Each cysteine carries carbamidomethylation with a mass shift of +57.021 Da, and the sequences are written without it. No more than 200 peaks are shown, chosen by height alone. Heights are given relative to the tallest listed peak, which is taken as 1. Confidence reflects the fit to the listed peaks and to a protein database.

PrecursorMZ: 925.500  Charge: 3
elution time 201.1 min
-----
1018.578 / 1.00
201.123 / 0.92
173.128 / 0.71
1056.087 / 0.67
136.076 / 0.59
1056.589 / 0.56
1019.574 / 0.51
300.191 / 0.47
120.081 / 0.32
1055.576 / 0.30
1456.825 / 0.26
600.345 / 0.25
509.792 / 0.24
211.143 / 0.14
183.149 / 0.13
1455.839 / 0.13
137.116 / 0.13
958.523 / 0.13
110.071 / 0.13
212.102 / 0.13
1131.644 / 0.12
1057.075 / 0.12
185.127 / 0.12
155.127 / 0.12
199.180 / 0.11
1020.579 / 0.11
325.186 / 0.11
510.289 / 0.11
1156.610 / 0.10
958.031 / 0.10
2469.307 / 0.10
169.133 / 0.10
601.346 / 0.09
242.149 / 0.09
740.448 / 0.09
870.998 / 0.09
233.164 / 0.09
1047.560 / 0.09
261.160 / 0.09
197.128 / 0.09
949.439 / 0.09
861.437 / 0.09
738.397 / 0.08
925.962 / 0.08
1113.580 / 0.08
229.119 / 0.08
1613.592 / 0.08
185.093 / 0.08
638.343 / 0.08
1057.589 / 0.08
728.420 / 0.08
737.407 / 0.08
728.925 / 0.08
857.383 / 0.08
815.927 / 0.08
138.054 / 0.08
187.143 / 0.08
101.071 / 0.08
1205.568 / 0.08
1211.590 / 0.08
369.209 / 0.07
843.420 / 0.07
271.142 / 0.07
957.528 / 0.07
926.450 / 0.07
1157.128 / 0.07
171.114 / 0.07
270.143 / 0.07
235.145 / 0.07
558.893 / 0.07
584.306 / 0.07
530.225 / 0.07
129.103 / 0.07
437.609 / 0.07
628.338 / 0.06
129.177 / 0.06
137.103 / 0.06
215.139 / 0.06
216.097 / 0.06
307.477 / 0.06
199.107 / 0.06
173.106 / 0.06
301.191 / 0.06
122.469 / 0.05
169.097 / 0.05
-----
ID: SLVYSN(deam)PVSSLGNPNLLPLAHPSLQR (low, 60%); or SLVYSNPVSSLGN(deam)PNLLPLAHPSLQR (very low, 30%); or none of these (very low, 10%)
Positional isomers that this scan does not fully resolve.
Protein match: Myocyte-specific enhancer factor 2C (MEF2C, Q06413)
Position in protein: 154-179
Species: Homo sapiens
Observed mass: 2773.478 Da
Ions assigned, assuming the first: y9 (1018.578); b2 (201.123); a2 (173.128); y20 2+ 13C (1056.087); imm Y (136.076); y20 2+ 13C2 (1056.589); y9 13C (1019.574); b3 (300.191); y20 2+ (1055.576); y5 (600.345); y9 2+ (509.792); LP internal (211.143); LP-CO internal (183.149); y13 (1455.839); imm H (110.071); NP internal (212.102); y10 (1131.644); LA internal (185.127); y9 13C2 (1020.579); PNL internal (325.186); y9 2+ 13C (510.289); y22 2+ (1156.610); y18 2+ 13C (958.031); PV-CO internal (169.133); y5 13C (601.346); LQ internal (242.149); PV internal (197.128); b8 (861.437); PS internal (185.093); y13 2+ (728.420); y6 (737.407); y13 2+ 13C (728.925); imm Q (101.071); y6 2+ (369.209); b8-H2O (843.420); y18 2+ (957.528); LG internal (171.114); b3 13C (301.191)

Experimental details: Species: Homo sapiens. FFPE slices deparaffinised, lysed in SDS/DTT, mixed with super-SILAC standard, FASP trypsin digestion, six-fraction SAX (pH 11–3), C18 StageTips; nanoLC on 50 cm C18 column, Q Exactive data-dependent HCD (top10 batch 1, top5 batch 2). Conditions of this sample: material: formalin-fixed paraffin-embedded tumor tissue; clinical group: diffuse large B-cell lymphoma; mixed: patient tumor and super-SILAC cell line standard; extract: tryptic peptides, strong anion exchange fractionation. Fragment ions were generated by HCD.